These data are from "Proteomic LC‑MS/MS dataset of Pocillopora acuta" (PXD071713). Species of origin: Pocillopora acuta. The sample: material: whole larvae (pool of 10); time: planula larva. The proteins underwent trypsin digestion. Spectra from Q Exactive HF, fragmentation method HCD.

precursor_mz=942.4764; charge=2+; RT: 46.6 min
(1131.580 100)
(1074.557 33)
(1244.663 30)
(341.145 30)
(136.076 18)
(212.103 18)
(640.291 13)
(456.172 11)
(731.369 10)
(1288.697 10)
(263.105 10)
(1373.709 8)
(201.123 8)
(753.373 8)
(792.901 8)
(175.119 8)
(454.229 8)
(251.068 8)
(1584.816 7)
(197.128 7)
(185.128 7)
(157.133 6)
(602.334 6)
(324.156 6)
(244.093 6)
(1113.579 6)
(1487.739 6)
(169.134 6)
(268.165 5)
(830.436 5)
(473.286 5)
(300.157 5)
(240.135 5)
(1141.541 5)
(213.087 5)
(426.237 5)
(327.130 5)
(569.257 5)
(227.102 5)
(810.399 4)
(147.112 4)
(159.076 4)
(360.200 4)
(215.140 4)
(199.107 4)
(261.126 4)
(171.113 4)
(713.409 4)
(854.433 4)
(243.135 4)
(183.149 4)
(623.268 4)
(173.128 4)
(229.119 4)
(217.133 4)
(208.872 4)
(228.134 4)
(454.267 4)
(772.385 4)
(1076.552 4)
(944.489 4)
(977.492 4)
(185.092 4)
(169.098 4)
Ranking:
* ALDPNEIGPFVEELANR - confident, 99%
PTMs: none | Molecular formula: C83H130N22O28 | Monoisotopic mass: 1882.9425 Da | Share of listed intensity explained: 73% | Cleavages seen: 14 of 16 | From protein: Enoyl-CoA hydratase (pdam_00019695, A0A3M6UXN0) | Location: 187-203 | Observed mass: 1882.938 Da
Peak assignments: a2 (157.133), IG internal (171.113), y1 (175.119), DP-CO internal (185.092), b2 (185.128), LD-CO internal (201.123), PN internal (212.103), DP internal (213.087), EI-CO internal (215.140), LD internal (229.119), EI internal (243.135), NE internal (244.093), IGP internal (268.165), b3 (300.157), DPN internal (327.130), PNE internal (341.145), y3 (360.200), PNEI internal (454.229), DPNE internal (456.172), y4 (473.286), y5 (602.334), b6-NH3 (623.268), b6 (640.291), y6 (731.369), b7 (753.373), y14++ (792.901), b8 (810.399), y7 (830.436), y8 (977.492), y9 (1074.557), y10-H2O (1113.579), y10 (1131.580), y11 (1244.663), y12 (1373.709), y13 (1487.739), y14 (1584.816)